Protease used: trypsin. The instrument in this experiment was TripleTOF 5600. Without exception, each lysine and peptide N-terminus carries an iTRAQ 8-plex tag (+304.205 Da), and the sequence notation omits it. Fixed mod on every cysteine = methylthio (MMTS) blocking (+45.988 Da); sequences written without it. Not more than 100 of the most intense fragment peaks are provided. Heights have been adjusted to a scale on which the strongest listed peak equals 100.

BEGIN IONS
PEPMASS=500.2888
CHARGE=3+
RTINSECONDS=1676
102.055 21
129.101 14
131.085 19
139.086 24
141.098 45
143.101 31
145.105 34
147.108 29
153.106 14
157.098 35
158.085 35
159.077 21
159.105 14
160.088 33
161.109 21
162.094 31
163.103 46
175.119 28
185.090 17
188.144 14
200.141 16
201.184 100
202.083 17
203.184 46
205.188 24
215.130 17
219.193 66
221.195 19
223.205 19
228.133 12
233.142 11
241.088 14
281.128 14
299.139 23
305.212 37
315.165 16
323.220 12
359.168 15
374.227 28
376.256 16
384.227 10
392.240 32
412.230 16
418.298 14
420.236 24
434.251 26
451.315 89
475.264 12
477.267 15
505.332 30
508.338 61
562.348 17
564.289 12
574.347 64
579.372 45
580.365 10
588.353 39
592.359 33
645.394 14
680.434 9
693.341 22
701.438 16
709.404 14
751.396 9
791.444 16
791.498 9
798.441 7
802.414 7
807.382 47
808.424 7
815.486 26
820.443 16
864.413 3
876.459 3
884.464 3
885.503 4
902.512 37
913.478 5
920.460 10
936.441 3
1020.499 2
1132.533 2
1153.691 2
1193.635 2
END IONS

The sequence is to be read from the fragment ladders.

The precursor at m/z 500.2888, charge 3+, has a neutral mass of 1497.845 Da.

Beginning at water plus a proton (19.018), read the y ions from the C-terminus:
y1 451.315: +432.297 = K(+304.21)
y2 508.338: +57.023 = G
y3 579.372: +71.034 = A
Delta (MH+ - last y): 919.48 = residues left unassigned

b series, read from the N-terminus, beginning at a proton (1.007):
b1 420.236: +419.229 = D with the terminal +304.21
b3 693.341: +273.105 = possibly S + W
b4 807.382: +114.041 = N
b5 920.460: +113.078 = L/I
The last b ion falls 560.38 short of MH+ minus water, which corresponds to residues left unassigned

Together the steps give D<273.105>NLAGK, with each open stretch written as its mass. I and L are not distinguished.

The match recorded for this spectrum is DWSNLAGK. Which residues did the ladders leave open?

273.105 Da is WS, whose residues add up to 273.111.
The peptide's calculated mass is 1497.840 Da.

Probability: 0.99
Peak annotations: intact tag at 305.212 | a1 at 392.240 | b1 at 420.236 | y1 at 451.315 | y2 at 508.338 | y3-NH3 at 562.348 | y3 at 579.372 | b3 at 693.341 | b4 at 807.382 | b5 at 920.460